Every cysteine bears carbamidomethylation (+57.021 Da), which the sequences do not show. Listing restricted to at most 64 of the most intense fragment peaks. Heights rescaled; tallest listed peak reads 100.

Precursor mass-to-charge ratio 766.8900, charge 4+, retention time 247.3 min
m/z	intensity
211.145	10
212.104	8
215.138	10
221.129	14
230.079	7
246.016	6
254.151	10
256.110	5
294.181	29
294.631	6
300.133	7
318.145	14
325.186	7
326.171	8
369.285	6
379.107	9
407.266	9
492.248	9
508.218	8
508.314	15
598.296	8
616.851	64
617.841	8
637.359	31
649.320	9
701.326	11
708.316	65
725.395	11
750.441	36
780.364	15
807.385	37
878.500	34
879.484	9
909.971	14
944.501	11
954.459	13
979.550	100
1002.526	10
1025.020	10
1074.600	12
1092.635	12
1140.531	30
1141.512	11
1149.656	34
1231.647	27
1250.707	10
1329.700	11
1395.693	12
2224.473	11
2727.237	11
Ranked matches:
* MQKGGNMKEVFTRFCTGLTQIETLFK - 90%
PTMs: only the fixed ones
Formula: C135H218N36O39S3
Theoretical neutral mass: 3063.5344 Da
Error: -1.1 ppm
Share of listed intensity explained: 45%
Backbone bonds with an ion: 10 of 25
Organism: Homo sapiens
Observed mass: 3063.531 Da
Order taken from the database: M1-C15, F25-K26
Fragment annotation:
215.138  internal LT
294.181  y(2)
300.133  b(6)-NH3 2+
407.266  y(3)
508.314  y(4)
616.851  y(11)-H2O 2+
637.359  y(5)
750.441  y(6)
878.500  y(7)
979.550  y(8)
1092.635  y(9)
1149.656  y(10)
1250.707  y(11)

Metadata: The sample was sourced from Homo sapiens. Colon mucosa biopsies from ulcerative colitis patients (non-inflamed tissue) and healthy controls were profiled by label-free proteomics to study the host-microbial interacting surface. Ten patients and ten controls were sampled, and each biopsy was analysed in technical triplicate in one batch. The sample: material: colon mucosa biopsy (sigmoid); clinical group: healthy control; method: nanoLC C18, Q Exactive Plus, positive DDA, label-free. The technique used to fragment the peptides was HCD.